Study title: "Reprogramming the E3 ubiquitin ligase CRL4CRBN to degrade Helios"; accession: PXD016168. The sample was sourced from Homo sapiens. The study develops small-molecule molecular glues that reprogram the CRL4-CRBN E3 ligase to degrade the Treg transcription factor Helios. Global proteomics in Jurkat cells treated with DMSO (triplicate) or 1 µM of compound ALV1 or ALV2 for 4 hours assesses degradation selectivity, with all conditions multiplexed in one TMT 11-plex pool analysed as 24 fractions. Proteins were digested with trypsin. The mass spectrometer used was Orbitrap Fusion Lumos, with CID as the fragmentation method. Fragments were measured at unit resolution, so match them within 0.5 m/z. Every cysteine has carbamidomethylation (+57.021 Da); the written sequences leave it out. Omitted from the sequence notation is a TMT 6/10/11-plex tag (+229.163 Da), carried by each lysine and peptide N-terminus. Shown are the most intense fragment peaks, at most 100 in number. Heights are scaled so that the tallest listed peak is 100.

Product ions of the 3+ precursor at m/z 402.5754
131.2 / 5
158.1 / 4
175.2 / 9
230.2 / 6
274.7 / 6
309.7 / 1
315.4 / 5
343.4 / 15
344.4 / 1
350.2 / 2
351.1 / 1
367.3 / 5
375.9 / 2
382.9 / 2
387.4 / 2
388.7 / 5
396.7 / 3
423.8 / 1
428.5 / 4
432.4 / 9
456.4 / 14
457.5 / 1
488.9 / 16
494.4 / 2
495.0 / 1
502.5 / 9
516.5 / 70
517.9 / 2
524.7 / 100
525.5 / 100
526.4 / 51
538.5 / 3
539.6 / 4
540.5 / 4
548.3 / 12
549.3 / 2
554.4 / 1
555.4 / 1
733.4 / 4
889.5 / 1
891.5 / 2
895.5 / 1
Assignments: [(175.2, "y1 +R"), (516.5, "b7^2"), (158.1, "y1-NH3"), (396.7, "precursor-H2O^3")]
Call: ELFDLALR [85%]
PTMs: only the fixed ones | Molecular formula: C53[13C]4H93N12[15N]O15 | Calculated mass: 1204.7019 Da | Error: +2.1 ppm | Intensity explained: 17% | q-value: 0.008 | Source protein: Cytoplasmic FMR1-interacting protein 2 (CYFIP2, Q96F07) | Organism: Homo sapiens | Measured neutral mass: 1204.704 Da | Stretches of unproven order: E1-L7